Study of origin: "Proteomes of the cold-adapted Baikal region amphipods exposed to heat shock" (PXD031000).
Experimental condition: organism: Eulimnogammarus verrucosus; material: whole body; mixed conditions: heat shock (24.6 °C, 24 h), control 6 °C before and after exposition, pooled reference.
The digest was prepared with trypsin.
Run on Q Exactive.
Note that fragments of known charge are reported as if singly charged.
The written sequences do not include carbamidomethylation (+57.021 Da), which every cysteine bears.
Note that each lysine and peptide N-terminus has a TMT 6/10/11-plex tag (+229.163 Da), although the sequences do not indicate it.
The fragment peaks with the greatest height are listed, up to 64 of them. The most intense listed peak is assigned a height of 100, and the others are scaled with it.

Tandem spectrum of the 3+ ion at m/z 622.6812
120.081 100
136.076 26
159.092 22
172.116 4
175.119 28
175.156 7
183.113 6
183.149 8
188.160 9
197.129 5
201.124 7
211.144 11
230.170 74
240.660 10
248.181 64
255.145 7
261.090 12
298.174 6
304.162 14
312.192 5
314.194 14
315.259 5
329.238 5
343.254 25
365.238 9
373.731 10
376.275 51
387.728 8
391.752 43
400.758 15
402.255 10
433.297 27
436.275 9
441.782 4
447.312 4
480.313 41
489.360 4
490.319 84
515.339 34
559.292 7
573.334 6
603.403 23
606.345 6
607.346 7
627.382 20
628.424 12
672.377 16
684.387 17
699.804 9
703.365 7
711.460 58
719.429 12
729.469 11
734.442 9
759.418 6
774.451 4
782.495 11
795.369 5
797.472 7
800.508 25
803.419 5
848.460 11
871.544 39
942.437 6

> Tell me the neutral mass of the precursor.
It is 1865.022 Da, since (m/z − 1.00728) × 3 gives that value.

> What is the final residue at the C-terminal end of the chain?
Arginine, i.e. R.

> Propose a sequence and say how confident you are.
LHFFMLGFAPLTSR
Assignment confidence: secure, 98%

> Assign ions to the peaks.
120.081 → F immonium
230.170 → tag ion
480.313 → b2
175.119 → y1
343.254 → b1
627.382 → b3
314.194 → b3(2+)
848.460 → y8
240.660 → b2(2+)
387.728 → b4(2+)
573.334 → y5
315.259 → a1
312.192 → int. PLT
774.451 → b4

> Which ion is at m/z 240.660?
The peak at m/z 240.660 belongs to b2(2+), i.e. the first 2 residues (LH), charge 2+.

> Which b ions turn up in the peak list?
b1, b2, b3 and b4.

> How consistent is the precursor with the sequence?
-0.4 ppm, based on a calculated m/z of 622.6814.